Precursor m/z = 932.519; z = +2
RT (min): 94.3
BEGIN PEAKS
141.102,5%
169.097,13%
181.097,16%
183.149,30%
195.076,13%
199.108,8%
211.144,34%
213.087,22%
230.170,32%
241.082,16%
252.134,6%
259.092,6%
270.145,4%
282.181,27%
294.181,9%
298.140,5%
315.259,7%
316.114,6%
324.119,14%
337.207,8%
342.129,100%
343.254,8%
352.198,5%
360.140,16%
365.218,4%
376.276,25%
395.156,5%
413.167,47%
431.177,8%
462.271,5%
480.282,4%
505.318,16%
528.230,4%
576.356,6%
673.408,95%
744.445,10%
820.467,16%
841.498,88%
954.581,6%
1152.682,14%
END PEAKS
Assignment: (+42.01)-SETAPLAPTIPAPAEK(+229.16), probability 99%
Modified residues: acetylation on the N-terminus and a TMT 6/10/11-plex tag on K16
Chemical formula: C81[13C]4H139N18[15N]O27
Matched intensity: 84%
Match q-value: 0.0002
Source protein: Histone H1.3 (H1-3, P16402)
Residues: 2-17
Measured neutral mass: 1863.023 Da
Residues whose order the peaks leave open: S1-E2, L6-A7, P8-T9
Labelled peaks: 141.102 internal AP-CO | 169.097 internal AP | 181.097 internal PT-H2O | 183.149 internal PL-CO | 199.108 internal PT | 211.144 internal PL | 230.170 intact tag | 241.082 b(2)-H2O | 252.134 internal TAP-H2O | 259.092 b(2) | 270.145 internal TAP | 282.181 internal APL | 298.140 internal PAE | 342.129 b(3)-H2O | 360.140 b(3) | 376.276 y(1) | 413.167 b(4)-H2O | 431.177 b(4) | 480.282 internal PLAPT | 505.318 y(2) | 528.230 b(5) | 576.356 y(3) | 673.408 y(4) | 744.445 y(5) | 841.498 y(6) | 954.581 y(7) | 1152.682 y(9)

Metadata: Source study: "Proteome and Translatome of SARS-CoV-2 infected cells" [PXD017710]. The sample material stems from Homo sapiens. Recorded for this sample: run type: fraction series; material: cells; fraction: 3. The proteins underwent trypsin digestion. For these measurements the instrument was Q Exactive HF and fragmentation was done by HCD.